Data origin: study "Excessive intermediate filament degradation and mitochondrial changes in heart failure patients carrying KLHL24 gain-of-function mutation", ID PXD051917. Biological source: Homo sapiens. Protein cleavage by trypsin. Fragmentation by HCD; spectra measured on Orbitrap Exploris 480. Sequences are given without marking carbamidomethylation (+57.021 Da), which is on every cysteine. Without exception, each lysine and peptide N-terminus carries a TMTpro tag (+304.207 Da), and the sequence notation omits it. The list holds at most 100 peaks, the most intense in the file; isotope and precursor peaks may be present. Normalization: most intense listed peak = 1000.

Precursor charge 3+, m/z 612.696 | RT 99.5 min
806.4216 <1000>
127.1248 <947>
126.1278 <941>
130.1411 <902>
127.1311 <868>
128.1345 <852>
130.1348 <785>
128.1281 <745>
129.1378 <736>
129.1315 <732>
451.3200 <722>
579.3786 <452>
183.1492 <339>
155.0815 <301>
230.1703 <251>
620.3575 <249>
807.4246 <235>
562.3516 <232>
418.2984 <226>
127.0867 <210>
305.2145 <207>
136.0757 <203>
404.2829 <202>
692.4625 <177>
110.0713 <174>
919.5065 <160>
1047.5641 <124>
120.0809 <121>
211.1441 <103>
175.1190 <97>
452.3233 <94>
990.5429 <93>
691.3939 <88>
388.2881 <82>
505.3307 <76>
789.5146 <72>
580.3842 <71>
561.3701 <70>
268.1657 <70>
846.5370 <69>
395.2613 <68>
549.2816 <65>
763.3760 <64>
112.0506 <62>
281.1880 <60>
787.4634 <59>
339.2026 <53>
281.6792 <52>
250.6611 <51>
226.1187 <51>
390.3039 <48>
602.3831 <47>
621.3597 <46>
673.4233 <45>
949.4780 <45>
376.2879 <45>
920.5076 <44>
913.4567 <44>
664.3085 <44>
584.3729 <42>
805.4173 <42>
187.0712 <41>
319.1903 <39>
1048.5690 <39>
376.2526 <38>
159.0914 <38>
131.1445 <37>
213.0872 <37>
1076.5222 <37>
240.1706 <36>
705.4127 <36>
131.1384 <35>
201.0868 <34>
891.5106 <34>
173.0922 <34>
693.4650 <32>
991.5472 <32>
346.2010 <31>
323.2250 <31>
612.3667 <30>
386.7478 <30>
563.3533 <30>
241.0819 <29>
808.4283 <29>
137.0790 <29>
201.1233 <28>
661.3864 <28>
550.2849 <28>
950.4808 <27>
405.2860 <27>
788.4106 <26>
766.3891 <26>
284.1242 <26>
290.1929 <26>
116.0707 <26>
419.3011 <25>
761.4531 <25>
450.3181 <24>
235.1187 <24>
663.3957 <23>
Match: LSDADLAGPLQK - confident
PTMs: only the fixed ones; Molecular formula: C69[13C]14H140N16[15N]4O25; Calculated mass: 1835.0650 Da; Intensity explained: 84%; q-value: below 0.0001; Protein's organism: Homo sapiens; Measured neutral mass: 1835.066 Da
Fragment matches: 806.4216 is b5, 127.1248 is reporter, 126.1278 is reporter, 130.1411 is reporter, 127.1311 is reporter, 128.1345 is reporter, 130.1348 is reporter, 128.1281 is reporter, 129.1378 is reporter, 129.1315 is reporter, 451.3200 is y1, 579.3786 is y2, 183.1492 is PL-CO internal, 155.0815 is GP internal, 620.3575 is b3, 807.4246 is b5 M+1, 562.3516 is y2-NH3, 418.2984 is b1, 127.0867 is GP-CO internal, 305.2145 is tag ion, 692.4625 is y3, 919.5065 is b6, 1047.5641 is b8, 211.1441 is PL internal, 452.3233 is y1 M+1, 990.5429 is b7, 691.3939 is b4, 505.3307 is b2, 789.5146 is y4, 580.3842 is y2 M+1, 561.3701 is y2-H2O, 268.1657 is GPL internal, 846.5370 is y5, 395.2613 is y4^2, 339.2026 is PLQ internal, 281.6792 is y2-NH3^2, 226.1187 is AGP internal, 390.3039 is a1, 621.3597 is b3 M+1, 920.5076 is b6 M+1, 187.0712 is DA internal, 1048.5690 is b8 M+1, 131.1445 is reporter, 131.1384 is reporter, 891.5106 is a6, 693.4650 is y3 M+1, 991.5472 is b7 M+1, 386.7478 is y4-NH3^2, 563.3533 is y2-NH3 M+1, 808.4283 is b5 M+2, 788.4106 is b5-H2O, 290.1929 is y2^2, 419.3011 is b1 M+1, 663.3957 is a4